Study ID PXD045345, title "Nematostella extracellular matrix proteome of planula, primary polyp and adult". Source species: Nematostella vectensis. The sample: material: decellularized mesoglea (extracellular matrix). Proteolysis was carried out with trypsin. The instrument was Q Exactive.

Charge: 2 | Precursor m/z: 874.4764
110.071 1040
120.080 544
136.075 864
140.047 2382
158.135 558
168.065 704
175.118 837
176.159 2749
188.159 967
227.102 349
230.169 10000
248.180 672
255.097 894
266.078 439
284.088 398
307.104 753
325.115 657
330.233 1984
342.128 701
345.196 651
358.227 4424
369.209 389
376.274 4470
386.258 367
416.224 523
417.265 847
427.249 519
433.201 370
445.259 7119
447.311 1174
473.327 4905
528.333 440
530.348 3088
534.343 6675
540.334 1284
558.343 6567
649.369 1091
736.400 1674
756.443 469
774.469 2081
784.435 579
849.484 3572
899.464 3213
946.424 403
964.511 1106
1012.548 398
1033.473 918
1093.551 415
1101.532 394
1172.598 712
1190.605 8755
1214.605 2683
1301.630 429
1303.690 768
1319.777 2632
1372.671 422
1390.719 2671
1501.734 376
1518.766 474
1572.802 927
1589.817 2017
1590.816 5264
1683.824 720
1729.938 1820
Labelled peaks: 227.102 (PE internal) | 230.169 (intact tag) | 330.233 (a1) | 342.128 (PED internal) | 358.227 (b1) | 376.274 (y1) | 417.265 (a2) | 427.249 (b2-H2O) | 445.259 (b2) | 447.311 (y2) | 530.348 (a3) | 534.343 (y3) | 540.334 (b3-H2O) | 558.343 (b3) | 649.369 (y4) | 736.400 (y5) | 756.443 (a5) | 784.435 (b5) | 849.484 (y6) | 899.464 (b6) | 964.511 (y7) | 1012.548 (b7) | 1093.551 (y8) | 1172.598 (y9-H2O) | 1190.605 (y9) | 1214.605 (b9) | 1301.630 (b10) | 1303.690 (y10) | 1372.671 (b11) | 1390.719 (y11)
Leading candidate: [+229.1629]-QSLPEDLSDSAK[+229.1629] - 0.99
PTMs: a TMT 6/10/11-plex tag on the N-terminus and a TMT 6/10/11-plex tag on K12 | Molecular formula: C69[13C]8H128N16[15N]2O27 | Explained intensity: 66% | Backbone bonds with an ion: 11 of 11 | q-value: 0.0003 | Protein: NACHT domain-containing protein (NEMVEDRAFT_v1g242728, A7S460) | Position in protein: 393-404 | Organism: Nematostella vectensis